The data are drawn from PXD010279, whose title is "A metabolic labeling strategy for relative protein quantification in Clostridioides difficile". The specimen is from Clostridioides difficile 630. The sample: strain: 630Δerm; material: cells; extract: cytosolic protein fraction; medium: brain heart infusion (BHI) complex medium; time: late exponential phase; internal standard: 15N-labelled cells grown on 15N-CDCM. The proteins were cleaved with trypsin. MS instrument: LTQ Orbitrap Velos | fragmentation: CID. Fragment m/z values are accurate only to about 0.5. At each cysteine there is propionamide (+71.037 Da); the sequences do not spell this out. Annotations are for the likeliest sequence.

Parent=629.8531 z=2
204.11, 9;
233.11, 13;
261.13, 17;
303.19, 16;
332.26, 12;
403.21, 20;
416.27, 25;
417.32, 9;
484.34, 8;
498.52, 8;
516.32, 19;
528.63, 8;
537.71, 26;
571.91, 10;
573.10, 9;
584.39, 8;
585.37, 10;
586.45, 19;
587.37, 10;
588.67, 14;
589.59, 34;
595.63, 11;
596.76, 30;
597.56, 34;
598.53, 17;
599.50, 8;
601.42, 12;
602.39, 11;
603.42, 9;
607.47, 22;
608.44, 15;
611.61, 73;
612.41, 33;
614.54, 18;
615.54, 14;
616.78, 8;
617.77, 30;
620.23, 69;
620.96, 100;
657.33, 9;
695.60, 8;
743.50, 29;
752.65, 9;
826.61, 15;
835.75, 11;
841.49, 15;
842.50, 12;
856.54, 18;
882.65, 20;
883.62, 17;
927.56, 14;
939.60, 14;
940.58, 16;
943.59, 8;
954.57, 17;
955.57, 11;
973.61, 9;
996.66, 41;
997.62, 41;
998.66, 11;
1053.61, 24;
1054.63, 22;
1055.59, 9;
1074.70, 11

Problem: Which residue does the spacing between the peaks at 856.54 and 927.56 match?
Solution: Gap 71.02: alanine (A), residue mass 71.04.

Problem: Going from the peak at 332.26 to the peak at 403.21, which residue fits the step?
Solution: Delta = 70.95; match: alanine (A) (residue mass 71.04).

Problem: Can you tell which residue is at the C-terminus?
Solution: Lysine, symbol K.

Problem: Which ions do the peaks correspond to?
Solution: precursor-H2O^2+ = 620.96, y7 = 743.50, y4 = 403.21, b5 or y5 = 516.32, b8 = 856.54, b9 = 927.56, y3 = 332.26, y10 = 1074.70, y9 = 973.61

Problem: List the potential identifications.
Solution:
* ALTTEQVLANAK (confidence 98%)

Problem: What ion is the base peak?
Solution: The ion precursor-H2O^2+ accounts for m/z 620.96: the whole peptide after loss of water.

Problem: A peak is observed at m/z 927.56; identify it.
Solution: The peak at m/z 927.56 comes from b9, that is, the first 9 residues (ALTTEQVLA), charge 1+.